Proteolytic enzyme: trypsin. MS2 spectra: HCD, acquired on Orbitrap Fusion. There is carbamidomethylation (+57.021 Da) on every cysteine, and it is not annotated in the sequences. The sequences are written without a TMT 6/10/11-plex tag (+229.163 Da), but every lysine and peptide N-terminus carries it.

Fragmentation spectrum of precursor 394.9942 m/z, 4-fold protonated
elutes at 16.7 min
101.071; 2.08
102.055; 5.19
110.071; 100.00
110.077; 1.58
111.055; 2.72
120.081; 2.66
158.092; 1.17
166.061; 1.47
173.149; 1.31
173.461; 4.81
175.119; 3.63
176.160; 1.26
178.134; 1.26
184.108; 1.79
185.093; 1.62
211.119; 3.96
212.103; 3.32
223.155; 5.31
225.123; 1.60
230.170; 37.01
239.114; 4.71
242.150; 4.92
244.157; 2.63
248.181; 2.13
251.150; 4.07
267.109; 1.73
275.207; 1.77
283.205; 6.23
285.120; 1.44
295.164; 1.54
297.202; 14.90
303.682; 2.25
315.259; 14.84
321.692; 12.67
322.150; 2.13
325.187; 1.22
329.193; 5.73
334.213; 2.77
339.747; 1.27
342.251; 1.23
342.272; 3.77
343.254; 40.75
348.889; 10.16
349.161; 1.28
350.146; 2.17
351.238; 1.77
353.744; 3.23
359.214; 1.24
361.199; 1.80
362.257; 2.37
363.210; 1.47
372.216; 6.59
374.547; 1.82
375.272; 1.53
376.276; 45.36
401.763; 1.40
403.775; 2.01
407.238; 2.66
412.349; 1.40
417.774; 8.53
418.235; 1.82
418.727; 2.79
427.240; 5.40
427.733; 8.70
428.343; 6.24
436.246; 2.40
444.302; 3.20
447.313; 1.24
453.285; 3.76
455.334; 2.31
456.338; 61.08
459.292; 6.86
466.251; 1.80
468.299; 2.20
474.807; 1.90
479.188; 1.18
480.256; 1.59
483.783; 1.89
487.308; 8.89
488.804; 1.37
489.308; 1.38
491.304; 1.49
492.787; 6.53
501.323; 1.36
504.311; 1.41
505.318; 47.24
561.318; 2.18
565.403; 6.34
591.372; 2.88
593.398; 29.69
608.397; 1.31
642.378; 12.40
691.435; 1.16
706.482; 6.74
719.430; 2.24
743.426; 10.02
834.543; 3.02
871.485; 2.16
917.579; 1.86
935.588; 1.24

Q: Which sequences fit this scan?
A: ILHIQTHEK
Reliability: 99%
Other contenders: none close

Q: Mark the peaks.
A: [(101.071, "imm. Q"), (102.055, "imm. E"), (110.071, "imm. H"), (211.119, "internal TH-CO"), (223.155, "internal LH-CO"), (230.170, "tag ion"), (239.114, "internal TH"), (242.150, "internal IQ"), (244.157, "y2-H2O²⁺"), (251.150, "internal LH"), (267.109, "internal HE"), (297.202, "b3²⁺"), (315.259, "a1"), (321.692, "y3²⁺"), (343.254, "b1"), (353.744, "b4²⁺"), (363.210, "y4-H2O²⁺"), (372.216, "y4²⁺"), (374.547, "y7³⁺"), (376.276, "y1"), (417.774, "b5²⁺"), (427.240, "y5-H2O²⁺"), (427.733, "y5-NH3²⁺"), (428.343, "a2"), (436.246, "y5²⁺"), (456.338, "b2"), (459.292, "b6-H2O²⁺"), (468.299, "b6²⁺"), (480.256, "internal HIQT"), (483.783, "y6-H2O²⁺"), (487.308, "y2-H2O"), (492.787, "y6²⁺"), (505.318, "y2"), (561.318, "y7²⁺"), (565.403, "a3"), (593.398, "b3"), (642.378, "y3"), (706.482, "b4"), (743.426, "y4"), (834.543, "b5"), (871.485, "y5"), (917.579, "b6-H2O"), (935.588, "b6")]